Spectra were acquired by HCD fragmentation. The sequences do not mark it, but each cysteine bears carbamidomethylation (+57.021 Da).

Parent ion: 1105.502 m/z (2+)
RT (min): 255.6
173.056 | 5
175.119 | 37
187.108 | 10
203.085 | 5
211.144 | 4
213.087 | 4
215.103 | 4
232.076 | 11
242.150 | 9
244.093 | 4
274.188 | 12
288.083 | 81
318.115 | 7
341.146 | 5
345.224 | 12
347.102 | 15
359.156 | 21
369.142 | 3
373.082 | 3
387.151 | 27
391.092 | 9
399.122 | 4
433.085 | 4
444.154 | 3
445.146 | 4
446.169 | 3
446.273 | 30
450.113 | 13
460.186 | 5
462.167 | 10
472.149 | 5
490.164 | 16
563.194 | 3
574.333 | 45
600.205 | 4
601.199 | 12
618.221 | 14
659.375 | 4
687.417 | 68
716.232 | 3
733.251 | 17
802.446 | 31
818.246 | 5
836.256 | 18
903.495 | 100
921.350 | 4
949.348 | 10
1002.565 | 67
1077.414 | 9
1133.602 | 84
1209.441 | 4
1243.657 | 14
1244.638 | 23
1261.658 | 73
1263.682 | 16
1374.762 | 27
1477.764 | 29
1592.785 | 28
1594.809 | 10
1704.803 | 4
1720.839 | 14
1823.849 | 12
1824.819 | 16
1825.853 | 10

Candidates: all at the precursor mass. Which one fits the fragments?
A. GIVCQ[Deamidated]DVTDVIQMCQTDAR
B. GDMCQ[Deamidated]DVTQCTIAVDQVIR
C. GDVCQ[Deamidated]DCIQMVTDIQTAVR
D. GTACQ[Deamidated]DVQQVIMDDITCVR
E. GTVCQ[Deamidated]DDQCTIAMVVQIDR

C, which is GDVCQ[Deamidated]DCIQMVTDIQTAVR. Ion types: b and y; matched: 1 for A, 2 for B, 16 for C, 2 for D and 1 for E.

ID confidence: 99%
Ions assigned: b2 at 173.056; y1 at 175.119; internal-DV-CO at 187.108; internal-DV at 215.103; internal-IQ at 242.150; y2 at 274.188; y3 at 345.224; y4 at 446.273; y5 at 574.333; y6 at 687.417; y7 at 802.446; b7-H2O at 818.246; b7 at 836.256; y8 at 903.495; a8 at 921.350; b8 at 949.348; y9 at 1002.565; b9 at 1077.414; y10 at 1133.602; y11-H2O at 1243.657; y11-NH3 at 1244.638; y11 at 1261.658; y12 at 1374.762